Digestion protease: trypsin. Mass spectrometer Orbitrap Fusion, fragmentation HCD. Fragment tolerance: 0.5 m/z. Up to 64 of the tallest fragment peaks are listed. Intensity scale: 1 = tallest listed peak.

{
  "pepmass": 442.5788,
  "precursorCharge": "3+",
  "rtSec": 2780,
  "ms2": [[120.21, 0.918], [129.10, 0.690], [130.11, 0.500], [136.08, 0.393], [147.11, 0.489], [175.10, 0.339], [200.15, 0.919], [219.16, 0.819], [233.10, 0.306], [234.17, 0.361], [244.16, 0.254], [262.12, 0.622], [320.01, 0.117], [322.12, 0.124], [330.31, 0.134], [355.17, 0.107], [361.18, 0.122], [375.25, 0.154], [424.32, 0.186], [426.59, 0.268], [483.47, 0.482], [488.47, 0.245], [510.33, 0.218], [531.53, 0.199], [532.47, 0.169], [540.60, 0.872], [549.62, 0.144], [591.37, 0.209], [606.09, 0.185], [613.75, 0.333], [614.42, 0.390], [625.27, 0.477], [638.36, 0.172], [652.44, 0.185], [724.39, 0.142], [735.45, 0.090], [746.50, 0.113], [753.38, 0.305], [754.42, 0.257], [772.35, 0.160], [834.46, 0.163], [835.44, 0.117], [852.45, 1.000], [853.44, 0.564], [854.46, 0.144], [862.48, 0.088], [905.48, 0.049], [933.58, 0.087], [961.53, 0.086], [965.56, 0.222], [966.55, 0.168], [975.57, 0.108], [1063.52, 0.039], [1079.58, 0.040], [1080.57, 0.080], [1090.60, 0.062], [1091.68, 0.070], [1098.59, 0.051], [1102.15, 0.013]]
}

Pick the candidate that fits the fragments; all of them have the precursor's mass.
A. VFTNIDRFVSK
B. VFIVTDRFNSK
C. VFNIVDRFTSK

Final answer: C, VFNIVDRFTSK.

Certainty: 0.99
Fragment matches: F immonium 120.21 | y1-H2O 129.10 | y1 147.11 | a2 219.16 | y2 234.17 | y5²⁺ 320.01 | b3 361.18 | y7²⁺ 426.59 | y8²⁺ 483.47 | y9-H2O²⁺ 531.53 | y9²⁺ 540.60 | y10²⁺ 613.75 | y5 638.36 | y6 753.38 | y7-H2O 834.46 | y7 852.45 | y7 isotope 853.44 | y8 965.56 | y8 isotope 966.55 | y9 1079.58